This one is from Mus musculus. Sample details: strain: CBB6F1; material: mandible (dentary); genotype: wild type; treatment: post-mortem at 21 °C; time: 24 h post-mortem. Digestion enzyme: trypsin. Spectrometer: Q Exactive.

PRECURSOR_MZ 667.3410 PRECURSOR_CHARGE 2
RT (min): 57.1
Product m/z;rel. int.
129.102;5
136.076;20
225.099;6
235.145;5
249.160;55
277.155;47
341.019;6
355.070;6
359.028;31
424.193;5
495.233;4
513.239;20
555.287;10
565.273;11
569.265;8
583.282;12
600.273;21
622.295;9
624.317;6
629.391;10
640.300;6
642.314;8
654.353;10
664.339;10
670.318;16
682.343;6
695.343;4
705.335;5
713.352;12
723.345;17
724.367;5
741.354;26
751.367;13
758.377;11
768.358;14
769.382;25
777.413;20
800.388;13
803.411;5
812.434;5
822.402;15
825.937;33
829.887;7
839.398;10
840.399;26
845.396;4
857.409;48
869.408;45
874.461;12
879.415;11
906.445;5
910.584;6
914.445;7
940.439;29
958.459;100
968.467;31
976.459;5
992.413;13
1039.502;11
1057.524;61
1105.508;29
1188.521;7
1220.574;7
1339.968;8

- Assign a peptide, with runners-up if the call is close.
  IYVTGSLSHSAQA
Chance of being right: 98%

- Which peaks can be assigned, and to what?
  immonium Y	136.076
internal-SH	225.099
a2	249.160
b2	277.155
internal-HSAQ	424.193
y5-H2O	495.233
y5	513.239
y6	600.273
y7-H2O	695.343
y7	713.352
y8	800.388
y9-H2O	839.398
y9	857.409
y10-H2O	940.439
y10	958.459
y11-H2O	1039.502
y11	1057.524
y12	1220.574

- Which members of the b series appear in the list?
  b2.

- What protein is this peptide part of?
  Vitronectin (Vtn, P29788), residues 353 to 365.

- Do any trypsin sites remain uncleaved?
  Missed cleavages: none.